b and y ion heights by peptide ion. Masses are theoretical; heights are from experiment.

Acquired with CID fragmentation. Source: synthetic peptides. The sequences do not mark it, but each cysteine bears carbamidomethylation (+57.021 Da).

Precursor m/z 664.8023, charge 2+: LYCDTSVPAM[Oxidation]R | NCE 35
277.155 24 b2
295.160 1 y5++
322.154 5 y2
389.200 1 y7++
393.191 9 y3
437.185 46 b3
490.244 999 y4
526.729 152 y9++
552.212 40 b4
589.313 93 y5
608.260 24 y10++
653.260 79 b5
676.345 96 y6
740.292 44 b6
777.392 72 y7
839.360 307 b7
892.419 85 y8
936.413 9 b8
1007.450 2 b9
1052.450 105 y9
1154.486 7 b10
1215.513 1 y10

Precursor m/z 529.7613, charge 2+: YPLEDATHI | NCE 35
221.126 1 y4++
261.123 109 b2
269.161 62 y2
343.161 4 y6++
370.208 26 y3
374.207 53 b3
399.703 80 y7++
441.246 117 y4
448.230 999 y8++
464.214 461 b8++
503.250 68 b4
556.273 155 y5
618.277 65 b5
685.315 244 y6
689.314 6 b6
790.362 42 b7
798.399 379 y7
895.452 95 y8
927.421 48 b8

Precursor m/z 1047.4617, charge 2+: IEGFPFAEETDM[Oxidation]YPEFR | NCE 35
300.155 13 b3
322.187 43 y2
447.224 34 b4
451.230 8 y3
544.277 8 b5
548.283 326 y4
602.253 5 y9++
666.774 1 y10++
691.345 30 b6
702.293 5 y11++
711.346 140 y5
762.382 48 b7
775.827 5 y12++
824.353 999 y13++
858.381 135 y6
891.425 69 b8
897.888 113 y14++
926.398 185 y15++
973.408 106 y7
990.920 24 y16++
1020.467 140 b9
1074.456 142 y8
1121.515 21 b10
1203.499 192 y9
1236.542 61 b11
1332.541 192 y10
1383.577 39 b12
1403.578 150 y11
1546.641 116 b13
1550.647 41 y12
1643.693 4 b14
1647.700 400 y13
1772.736 18 b15
1794.768 2 y14
1851.789 11 y15
1919.804 15 b16